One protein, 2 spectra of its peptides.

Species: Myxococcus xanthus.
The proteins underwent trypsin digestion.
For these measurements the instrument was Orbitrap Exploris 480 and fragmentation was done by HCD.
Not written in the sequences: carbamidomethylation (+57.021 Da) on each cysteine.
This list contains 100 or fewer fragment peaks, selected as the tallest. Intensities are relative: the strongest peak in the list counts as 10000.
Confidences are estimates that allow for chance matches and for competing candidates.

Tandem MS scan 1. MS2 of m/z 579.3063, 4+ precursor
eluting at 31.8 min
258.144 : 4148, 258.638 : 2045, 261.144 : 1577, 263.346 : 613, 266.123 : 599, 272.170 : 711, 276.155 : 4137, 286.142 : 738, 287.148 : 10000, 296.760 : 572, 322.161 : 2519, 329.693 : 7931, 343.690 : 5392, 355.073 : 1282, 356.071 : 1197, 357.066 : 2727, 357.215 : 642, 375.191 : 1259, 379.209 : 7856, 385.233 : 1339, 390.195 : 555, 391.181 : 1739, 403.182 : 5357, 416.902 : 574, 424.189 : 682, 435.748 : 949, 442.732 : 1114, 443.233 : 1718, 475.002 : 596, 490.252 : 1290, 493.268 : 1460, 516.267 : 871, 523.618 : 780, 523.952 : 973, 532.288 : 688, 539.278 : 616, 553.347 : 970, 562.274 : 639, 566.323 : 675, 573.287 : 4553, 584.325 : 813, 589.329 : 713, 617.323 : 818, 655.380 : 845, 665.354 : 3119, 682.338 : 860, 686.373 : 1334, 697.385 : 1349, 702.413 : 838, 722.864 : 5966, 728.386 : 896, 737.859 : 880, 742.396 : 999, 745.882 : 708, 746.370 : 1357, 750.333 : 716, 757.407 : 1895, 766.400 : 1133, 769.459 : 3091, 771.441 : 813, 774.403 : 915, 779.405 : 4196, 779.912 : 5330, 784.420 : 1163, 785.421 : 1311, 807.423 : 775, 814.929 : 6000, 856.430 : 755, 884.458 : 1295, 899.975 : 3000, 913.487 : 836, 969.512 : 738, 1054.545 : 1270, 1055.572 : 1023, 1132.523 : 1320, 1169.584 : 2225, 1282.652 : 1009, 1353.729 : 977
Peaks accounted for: 276.155 y2+ +EK; 391.181 y3+ +D; 490.252 y4+ +V; 589.329 y5+ +V; 702.413 y6+ +I; 665.354 y12++; 722.864 y13++ +D; 779.405 y14++ +L; 814.929 y15++ +A; 899.975 y17++ +GI; 266.123 b3+ +HGA; 403.182 b4+ +H; 516.267 b5+ +L; 258.638 b5++; 573.287 b6+ +G; 287.148 b6++; 686.373 b7+ +I; 343.690 b7++; 757.407 b8+ +A; 379.209 b8++; 435.748 b9++ +L; 493.268 b10++ +D; 258.144 y2-H2O+; 375.191 a4+; 286.142 LDG internal; 779.912 y14++ iso1
Ranked matches:
1. HGAHLGIALDGDADRLIVVDEK (prob. 99%)

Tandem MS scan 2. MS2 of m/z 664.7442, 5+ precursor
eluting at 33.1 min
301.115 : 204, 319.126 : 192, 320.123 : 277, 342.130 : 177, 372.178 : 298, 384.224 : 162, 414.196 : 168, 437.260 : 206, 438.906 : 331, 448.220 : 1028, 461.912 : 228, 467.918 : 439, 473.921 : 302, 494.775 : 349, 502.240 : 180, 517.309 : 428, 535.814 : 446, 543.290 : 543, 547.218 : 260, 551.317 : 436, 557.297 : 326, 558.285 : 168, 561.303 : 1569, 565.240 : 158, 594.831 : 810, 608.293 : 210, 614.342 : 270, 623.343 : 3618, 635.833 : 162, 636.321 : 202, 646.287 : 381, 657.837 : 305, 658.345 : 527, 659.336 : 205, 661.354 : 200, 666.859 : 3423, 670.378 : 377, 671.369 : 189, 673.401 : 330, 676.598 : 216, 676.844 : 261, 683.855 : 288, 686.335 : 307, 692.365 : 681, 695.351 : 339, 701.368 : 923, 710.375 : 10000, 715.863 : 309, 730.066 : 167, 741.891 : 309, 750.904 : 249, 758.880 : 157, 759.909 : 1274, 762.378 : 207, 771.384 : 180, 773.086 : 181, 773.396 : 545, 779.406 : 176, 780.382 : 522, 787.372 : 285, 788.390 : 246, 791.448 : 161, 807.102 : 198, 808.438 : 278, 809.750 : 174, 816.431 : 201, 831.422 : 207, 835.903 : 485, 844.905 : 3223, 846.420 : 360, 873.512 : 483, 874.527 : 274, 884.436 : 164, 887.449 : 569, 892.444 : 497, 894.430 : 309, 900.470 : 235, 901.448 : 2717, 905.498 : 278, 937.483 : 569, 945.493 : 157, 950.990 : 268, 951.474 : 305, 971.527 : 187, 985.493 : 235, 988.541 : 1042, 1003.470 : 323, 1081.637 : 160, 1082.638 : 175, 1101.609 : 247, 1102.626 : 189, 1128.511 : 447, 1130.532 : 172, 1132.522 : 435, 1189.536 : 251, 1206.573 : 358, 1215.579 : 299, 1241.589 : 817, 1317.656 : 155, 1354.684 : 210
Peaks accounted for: 673.401 y6+; 873.512 y8+ +SI; 437.260 y8++; 988.541 y9+ +D; 494.775 y9++; 551.317 y10++ +I; 594.831 y11++ +S; 623.343 y12++ +G; 666.859 y13++ +S; 710.375 y14++ +S; 473.921 y14+++; 759.909 y15++ +V; 945.493 y18++ +EEL; 730.066 y21+++ +GKI; 773.086 y22+++ +E; 320.123 b3+ +DGF; 448.220 b4+ +K; 561.303 b5+ +L; 1003.470 b9+; 502.240 b9++; 1132.522 b10+ +E; 1189.536 b11+ +G; 715.863 b13++ +KI; 780.382 b14++ +E; 844.905 b15++ +E; 901.448 b16++ +L; 950.990 b17++ +V; 971.527 y9-NH3+; 614.342 y12-H2O++; 701.368 y14-H2O++; 750.904 y15-H2O++; 543.290 b5-H2O+; 771.384 b14-H2O++; 835.903 b15-H2O++; 892.444 b16-H2O++; 985.493 b18-H2O++; 1215.579 b23-NH3++; 319.126 SSGS internal; 342.130 PDE internal; 372.178 IEE internal
Ranked matches:
1. DGFKLPDETEGKIEELVSSGSIDSIRPTATK (prob. 99%)

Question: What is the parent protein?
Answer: Phosphoglucosamine mutase (glmM, Q1D498).

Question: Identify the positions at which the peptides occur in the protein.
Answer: DGFKLPDETEGKIEELVSSGSIDSIRPTATK (124-154), HGAHLGIALDGDADRLIVVDEK (242-263).

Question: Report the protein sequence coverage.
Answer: Sequence coverage: 53/458 residues, 12%.